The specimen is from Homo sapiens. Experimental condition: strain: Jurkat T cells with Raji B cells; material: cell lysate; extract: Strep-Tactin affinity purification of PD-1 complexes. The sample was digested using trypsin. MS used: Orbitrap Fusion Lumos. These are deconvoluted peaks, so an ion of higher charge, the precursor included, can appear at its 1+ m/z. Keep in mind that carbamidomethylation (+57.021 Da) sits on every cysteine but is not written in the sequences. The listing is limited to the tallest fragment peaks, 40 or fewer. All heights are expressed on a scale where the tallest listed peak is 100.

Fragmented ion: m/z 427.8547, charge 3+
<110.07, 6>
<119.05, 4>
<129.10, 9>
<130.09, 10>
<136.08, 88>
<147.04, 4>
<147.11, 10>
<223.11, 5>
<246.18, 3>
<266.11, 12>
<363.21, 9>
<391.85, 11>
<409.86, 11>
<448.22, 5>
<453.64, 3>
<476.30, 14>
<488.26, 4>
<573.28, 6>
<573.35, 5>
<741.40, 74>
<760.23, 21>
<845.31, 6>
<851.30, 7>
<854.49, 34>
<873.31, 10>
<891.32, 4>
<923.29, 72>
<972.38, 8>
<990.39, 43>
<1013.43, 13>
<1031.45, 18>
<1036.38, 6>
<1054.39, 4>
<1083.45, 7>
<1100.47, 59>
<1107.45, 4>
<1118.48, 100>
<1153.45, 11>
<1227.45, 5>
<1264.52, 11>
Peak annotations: 147.11 = y(1) +K, 246.18 = y(2) +V, 1031.45 = y(8), 1118.48 = y(9) +S, 923.29 = b(7), 1036.38 = b(8) +L, 129.10 = y(1)-H2O, 130.09 = y(1)-NH3, 1013.43 = y(8)-H2O, 1100.47 = y(9)-H2O, 223.11 = a(2), 136.08 = Imm-Y
Top candidate: YSYVCPDLVK + a calcium ion in place of two protons (+37.947 Da) (site open) 90%
Species: Homo sapiens | Neutral mass: 1280.542 Da